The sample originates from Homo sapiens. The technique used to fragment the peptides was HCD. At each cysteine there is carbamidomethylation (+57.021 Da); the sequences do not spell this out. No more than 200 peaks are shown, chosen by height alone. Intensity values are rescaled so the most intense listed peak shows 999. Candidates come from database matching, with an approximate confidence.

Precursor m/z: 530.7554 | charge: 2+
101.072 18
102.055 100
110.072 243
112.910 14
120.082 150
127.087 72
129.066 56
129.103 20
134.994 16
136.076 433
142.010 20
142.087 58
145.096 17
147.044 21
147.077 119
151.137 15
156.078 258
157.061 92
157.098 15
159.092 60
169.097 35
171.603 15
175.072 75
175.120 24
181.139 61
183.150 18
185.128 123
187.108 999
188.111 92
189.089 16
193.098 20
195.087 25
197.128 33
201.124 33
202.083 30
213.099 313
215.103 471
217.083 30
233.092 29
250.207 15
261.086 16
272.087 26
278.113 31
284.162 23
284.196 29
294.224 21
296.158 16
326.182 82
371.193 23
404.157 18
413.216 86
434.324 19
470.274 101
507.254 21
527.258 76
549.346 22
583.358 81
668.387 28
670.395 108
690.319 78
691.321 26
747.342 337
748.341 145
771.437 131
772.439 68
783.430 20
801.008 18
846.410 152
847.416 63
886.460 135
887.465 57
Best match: DVVGYNSLGH [99%]
PTMs: none
Mass error: -2.1 ppm
Bonds covered: 8 of 9
Source protein: Cell migration-inducing and hyaluronan-binding protein (CEMIP, Q8WUJ3)
Protein positions: 602-611
Species: Homo sapiens
Neutral mass: 1059.496 Da
Annotation: 156.078 -> y1, 213.099 -> y2, 326.182 -> y3, 413.216 -> y4, 527.258 -> y5, 690.319 -> y6, 747.342 -> y7, 846.410 -> y8, 215.103 -> b2, 371.193 -> b4, 195.087 -> y2-H2O, 296.158 -> b3-H2O, 187.108 -> a2, 129.103 -> internal VG-CO, 157.098 -> internal VG, 201.124 -> internal SL, 202.083 -> internal NS, 278.113 -> internal YN, 110.072 -> imm. H, 136.076 -> imm. Y, 188.111 -> a2 M+1, 691.321 -> y6 M+1, 748.341 -> y7 M+1, 847.416 -> y8 M+1